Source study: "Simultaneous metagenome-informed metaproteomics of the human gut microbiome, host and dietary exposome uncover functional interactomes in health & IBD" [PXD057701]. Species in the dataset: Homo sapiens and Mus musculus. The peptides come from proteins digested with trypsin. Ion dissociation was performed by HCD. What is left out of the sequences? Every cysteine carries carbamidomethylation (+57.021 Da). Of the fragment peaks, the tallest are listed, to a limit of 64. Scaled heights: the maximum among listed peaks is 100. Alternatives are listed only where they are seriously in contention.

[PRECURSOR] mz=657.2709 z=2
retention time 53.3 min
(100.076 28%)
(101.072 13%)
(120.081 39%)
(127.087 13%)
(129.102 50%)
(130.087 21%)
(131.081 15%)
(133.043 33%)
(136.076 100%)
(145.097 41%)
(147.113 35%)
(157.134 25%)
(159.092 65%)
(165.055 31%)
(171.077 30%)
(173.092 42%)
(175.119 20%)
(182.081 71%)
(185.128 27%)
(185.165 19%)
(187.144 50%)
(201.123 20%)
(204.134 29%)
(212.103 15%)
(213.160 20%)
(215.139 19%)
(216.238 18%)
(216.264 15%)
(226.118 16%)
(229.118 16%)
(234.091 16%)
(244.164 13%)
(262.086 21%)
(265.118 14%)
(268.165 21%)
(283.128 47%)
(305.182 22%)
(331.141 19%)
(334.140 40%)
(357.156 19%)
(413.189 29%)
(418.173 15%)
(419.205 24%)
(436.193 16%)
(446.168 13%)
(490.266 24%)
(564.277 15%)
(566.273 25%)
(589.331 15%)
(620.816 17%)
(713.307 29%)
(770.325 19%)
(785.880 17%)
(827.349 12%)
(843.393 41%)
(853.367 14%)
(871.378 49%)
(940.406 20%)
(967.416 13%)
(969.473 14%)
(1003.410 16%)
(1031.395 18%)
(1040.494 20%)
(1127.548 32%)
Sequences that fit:
1. RFDFM[+15.9949]GTCTY | 99%
Formula: C57H80N14O18S2 | Measured neutral mass: 1312.527 Da
Ions assigned:
ion	m/z
immonium F	120.08
immonium C(cam)	133.04
immonium Y	136.08
y1	182.08
y2-H2O	265.12
y2	283.13
b5 2+	357.16
b3	419.21
b7 2+	436.19
b4	566.27
b5	713.31
b6	770.33
b7-H2O	853.37
b7	871.38
a8	1003.41
b8	1031.40